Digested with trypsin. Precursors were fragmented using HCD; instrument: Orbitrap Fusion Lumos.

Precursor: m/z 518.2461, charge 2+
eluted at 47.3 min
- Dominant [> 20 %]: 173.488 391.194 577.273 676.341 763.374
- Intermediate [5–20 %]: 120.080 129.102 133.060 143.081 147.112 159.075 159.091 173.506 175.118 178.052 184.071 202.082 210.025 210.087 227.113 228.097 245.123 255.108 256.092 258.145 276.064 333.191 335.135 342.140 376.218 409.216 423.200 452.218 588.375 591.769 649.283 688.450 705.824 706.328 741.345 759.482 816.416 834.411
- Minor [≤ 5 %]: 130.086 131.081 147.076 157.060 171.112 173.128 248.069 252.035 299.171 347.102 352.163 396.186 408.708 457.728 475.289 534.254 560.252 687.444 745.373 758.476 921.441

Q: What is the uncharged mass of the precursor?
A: 1034.478 Da, from (m/z − 1.00728) × 2.

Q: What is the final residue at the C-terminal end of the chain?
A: R (arginine).

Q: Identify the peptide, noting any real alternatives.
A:
1) GGSASVWSER (prob. 0.99)

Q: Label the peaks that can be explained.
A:
131.081  internal SA-CO
159.075  internal SA
159.091  imm. W
175.118  y1
184.071  b3-H2O
202.082  b3
255.108  b4-H2O
258.145  internal ASV
342.140  b5-H2O
391.194  y3
408.708  y7-H2O++
452.218  y8-H2O++
560.252  y4-NH3
577.273  y4
676.341  y5
763.374  y6
834.411  y7
921.441  y8

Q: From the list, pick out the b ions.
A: b3.

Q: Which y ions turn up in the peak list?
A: y1, y3, y4, y5, y6, y7 and y8.

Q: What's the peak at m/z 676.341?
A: m/z 676.341 is identified as y5, representing the last 5 residues (VWSER), charge 1+.